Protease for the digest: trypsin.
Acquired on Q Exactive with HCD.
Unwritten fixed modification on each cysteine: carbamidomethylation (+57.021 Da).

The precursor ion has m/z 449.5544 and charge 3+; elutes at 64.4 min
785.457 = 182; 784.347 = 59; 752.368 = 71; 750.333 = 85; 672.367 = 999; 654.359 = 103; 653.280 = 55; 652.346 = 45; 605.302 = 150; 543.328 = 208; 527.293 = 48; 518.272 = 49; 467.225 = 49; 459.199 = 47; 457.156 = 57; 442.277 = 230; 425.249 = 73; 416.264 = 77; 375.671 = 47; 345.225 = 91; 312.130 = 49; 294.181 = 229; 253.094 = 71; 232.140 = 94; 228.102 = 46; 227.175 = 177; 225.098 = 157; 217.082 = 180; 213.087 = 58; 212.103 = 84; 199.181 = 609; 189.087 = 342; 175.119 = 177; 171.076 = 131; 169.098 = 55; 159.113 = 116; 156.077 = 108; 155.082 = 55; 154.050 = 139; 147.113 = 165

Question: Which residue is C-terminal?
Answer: Lysine, symbol K.

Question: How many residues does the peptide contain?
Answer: It contains 11 residues.

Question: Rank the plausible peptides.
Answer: N(deam)HLTQFSSHFK (confident)

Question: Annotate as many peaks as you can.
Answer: 147.113 -> y1; 225.098 -> a2; 253.094 -> b2; 294.181 -> y2; 467.225 -> b4; 518.272 -> y4; 605.302 -> y5; 752.368 -> y6

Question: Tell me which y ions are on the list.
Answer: y1, y2, y4, y5 and y6.